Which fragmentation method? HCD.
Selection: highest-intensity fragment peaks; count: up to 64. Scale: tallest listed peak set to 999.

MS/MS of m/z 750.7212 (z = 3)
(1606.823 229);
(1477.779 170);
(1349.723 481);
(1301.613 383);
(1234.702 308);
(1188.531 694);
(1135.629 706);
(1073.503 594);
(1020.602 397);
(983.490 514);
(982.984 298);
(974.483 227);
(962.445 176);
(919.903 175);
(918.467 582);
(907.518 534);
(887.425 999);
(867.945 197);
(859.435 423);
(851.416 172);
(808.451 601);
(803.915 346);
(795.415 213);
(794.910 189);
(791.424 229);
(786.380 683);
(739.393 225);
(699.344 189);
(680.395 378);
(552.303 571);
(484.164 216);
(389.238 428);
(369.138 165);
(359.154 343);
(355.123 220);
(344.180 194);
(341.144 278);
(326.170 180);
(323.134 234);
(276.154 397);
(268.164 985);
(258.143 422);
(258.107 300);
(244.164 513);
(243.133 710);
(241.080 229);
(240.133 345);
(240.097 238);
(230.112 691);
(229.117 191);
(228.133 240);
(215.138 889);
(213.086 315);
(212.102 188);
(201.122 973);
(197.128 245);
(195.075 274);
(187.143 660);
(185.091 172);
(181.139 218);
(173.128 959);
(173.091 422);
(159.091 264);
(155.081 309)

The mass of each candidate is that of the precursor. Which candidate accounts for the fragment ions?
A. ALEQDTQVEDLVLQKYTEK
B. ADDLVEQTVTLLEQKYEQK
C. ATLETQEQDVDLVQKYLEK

ATLETQEQDVDLVQKYLEK, candidate C. The number of matched b and y ions is 1 for A, 0 for B and 18 for C.

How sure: almost certain, 99%
Fragment assignments: 155.081 [b2-H2O], 173.091 [b2], 187.143 [internal-TL-CO], 197.128 [internal-TL-H2O], 201.122 [internal-DL-CO], 212.102 [internal-TQ-H2O], 215.138 [internal-TL], 228.133 [internal-VQ], 229.117 [internal-DL], 230.112 [internal-TQ], 240.097 [internal-QE-H2O], 243.133 [internal-LE], 258.107 [internal-QE], 258.143 [y2-H2O], 268.164 [b3-H2O], 276.154 [y2], 326.170 [internal-TLE-H2O], 341.144 [internal-ETQ-H2O], 344.180 [internal-TLE], 359.154 [internal-ETQ], 389.238 [y3], 552.303 [y4], 680.395 [y5], 739.393 [y12^2+], 791.424 [y6-NH3], 794.910 [y13-H2O^2+], 795.415 [y13-H2O^2+ iso1], 803.915 [y13^2+], 808.451 [y6], 859.435 [y14-NH3^2+], 867.945 [y14^2+], 907.518 [y7], 918.467 [y15^2+], 974.483 [y16-NH3^2+], 982.984 [y16^2+], 983.490 [y16^2+ iso1], 1020.602 [y8], 1135.629 [y9], 1234.702 [y10], 1349.723 [y11], 1477.779 [y12], 1606.823 [y13]